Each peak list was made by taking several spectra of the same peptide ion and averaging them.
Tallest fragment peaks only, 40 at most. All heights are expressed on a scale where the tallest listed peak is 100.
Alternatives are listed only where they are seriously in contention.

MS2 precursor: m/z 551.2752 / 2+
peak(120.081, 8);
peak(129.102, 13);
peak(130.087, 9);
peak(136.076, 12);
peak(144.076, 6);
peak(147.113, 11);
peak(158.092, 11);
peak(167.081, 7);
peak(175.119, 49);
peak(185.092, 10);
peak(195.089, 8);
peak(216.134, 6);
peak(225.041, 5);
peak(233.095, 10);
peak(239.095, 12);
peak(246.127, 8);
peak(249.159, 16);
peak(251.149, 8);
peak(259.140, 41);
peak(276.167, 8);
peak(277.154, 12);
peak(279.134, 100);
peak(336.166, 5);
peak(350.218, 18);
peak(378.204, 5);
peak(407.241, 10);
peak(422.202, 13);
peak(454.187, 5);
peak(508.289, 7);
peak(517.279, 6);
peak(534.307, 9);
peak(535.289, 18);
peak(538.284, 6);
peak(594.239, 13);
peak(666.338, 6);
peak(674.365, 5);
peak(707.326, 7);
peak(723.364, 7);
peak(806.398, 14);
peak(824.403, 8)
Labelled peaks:
| m/z | ion |
|---|---|
| 147.113 | y1 |
| 824.403 | b7 |
| 129.102 | y1-H2O |
| 130.087 | y1-NH3 |
| 594.239 | b5-H2O |
| 707.326 | b6-H2O |
| 806.398 | b7-H2O |
| 233.095 | a2 |
Best match: EMVDHLVMK
Probability: 0.90
Mods: none; Formula: C47H80N12O14S2; Theoretical neutral mass: 1100.5358 Da

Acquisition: Sample: Escherichia coli. Fragmented by HCD.